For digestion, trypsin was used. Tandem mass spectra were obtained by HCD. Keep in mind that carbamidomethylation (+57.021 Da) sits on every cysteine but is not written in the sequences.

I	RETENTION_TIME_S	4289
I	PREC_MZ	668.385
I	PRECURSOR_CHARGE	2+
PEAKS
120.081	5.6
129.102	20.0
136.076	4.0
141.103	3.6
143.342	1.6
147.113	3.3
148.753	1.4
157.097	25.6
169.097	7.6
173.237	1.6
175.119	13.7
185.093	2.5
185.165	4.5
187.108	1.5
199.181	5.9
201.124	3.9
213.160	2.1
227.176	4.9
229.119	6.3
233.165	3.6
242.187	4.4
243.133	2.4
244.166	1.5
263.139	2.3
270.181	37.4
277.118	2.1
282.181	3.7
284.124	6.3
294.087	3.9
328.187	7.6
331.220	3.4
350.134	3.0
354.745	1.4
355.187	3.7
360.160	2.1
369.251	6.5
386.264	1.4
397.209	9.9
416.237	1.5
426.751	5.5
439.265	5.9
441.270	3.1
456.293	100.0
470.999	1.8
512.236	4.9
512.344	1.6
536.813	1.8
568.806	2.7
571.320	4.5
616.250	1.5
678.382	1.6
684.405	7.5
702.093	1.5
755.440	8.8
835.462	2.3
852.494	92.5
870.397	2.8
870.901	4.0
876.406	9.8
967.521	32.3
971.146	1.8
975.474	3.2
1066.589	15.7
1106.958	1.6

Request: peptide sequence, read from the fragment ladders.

The uncharged mass of the precursor at m/z 668.385 (2+) is 1334.755 Da.

y series | from C-terminus | start H2O + H+ (19.018):
y1 175.119: +156.101 = R
y(n) 456.293: +281.174 = a gap, left open
y(n) 571.320: +115.027 = D
y(n) 684.405: +113.085 = L/I
y(n) 755.440: +71.035 = A
y(n) 852.494: +97.054 = P
y(n) 967.521: +115.027 = D
y(n) 1066.589: +99.068 = V
From: last y ion; to: whole peptide (MH+); difference: 269.17 = a gap that may be L/I + R (this step gives no order)

b-ion series, N-terminus onward, starting at 1.007 (a proton):
b(n) 157.097: +156.090 = a gap that may be R, or G + V (this step gives no order)
b(n) 270.181: +113.084 = L/I
b(n) 369.251: +99.070 = V

These singly charged ions give only part of the sequence: [gap 156.090]LVDPALD[gap 281.174]R. Leu and Ile weigh the same, so both are written L.

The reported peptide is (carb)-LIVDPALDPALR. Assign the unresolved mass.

156.090: (carb)-L, 156.090 by calculation
281.174: PAL, 281.174 by calculation
Whole peptide: calculated 1334.756 Da, measured 1334.755.

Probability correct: 0.99
Identified fragments: 175.119 is y1, 456.293 is y4, 571.320 is y5, 684.405 is y6, 755.440 is y7, 852.494 is y8, 426.751 is y8++, 967.521 is y9, 1066.589 is y10, 157.097 is b1, 270.181 is b2, 369.251 is b3, 439.265 is y4-NH3, 835.462 is y8-NH3, 129.102 is a1, 242.187 is a2, 141.103 is int. PA-CO, 169.097 is int. PA, 185.165 is int. IV-CO, 201.124 is int. LD-CO, 213.160 is int. IV, 229.119 is int. LD, 282.181 is int. PAL, 284.124 is int. DPA, 328.187 is int. IVD, 397.209 is int. DPAL